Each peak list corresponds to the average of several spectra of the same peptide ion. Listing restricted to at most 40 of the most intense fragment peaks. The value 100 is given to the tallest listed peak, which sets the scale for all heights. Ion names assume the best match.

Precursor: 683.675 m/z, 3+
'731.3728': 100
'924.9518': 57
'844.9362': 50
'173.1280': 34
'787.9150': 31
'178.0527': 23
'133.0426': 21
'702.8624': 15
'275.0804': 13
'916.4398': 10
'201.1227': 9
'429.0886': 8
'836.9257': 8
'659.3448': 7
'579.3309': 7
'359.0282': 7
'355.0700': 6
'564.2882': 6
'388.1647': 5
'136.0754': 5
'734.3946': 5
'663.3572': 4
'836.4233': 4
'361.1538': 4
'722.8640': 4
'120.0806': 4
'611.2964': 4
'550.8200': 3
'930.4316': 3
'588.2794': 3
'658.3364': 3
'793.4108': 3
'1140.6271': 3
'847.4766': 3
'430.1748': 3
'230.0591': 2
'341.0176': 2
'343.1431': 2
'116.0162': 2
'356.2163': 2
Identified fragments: 731.3728 = y15²⁺ | 924.9518 = y18²⁺ | 844.9362 = y17²⁺ | 173.1280 = a2 | 787.9150 = y16²⁺ | 133.0426 = C(cam) immonium | 702.8624 = y14²⁺ | 275.0804 = int. C(cam)N | 916.4398 = y18-NH3²⁺ | 201.1227 = b2 | 836.9257 = y17-NH3²⁺ 13C | 659.3448 = y13²⁺ | 579.3309 = y12²⁺ | 564.2882 = y6 | 388.1647 = int. LC(cam)N | 734.3946 = y8 | 663.3572 = y7 | 836.4233 = y17-NH3²⁺ | 361.1538 = b3 | 722.8640 = y15-NH3²⁺ | 120.0806 = F immonium | 550.8200 = y11²⁺ | 588.2794 = b5 | 1140.6271 = y12-NH3 | 847.4766 = y9 | 343.1431 = b3-H2O
Peptide: SLC(cam)NLGSC(cam)GPRIAVGGFRAG - 0.99
PTMs: carbamidomethylation on C3 and carbamidomethylation on C8; Chemical formula: C85H141N29O26S2; Explained intensity: 85%; Backbone bonds with an ion: 12 of 19; Taxon: Homo sapiens; Order not shown by the fragments: S1-L2, P10-R11, G15-G20

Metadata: Sample source (organism): Homo sapiens. MS2 fragmentation method: HCD.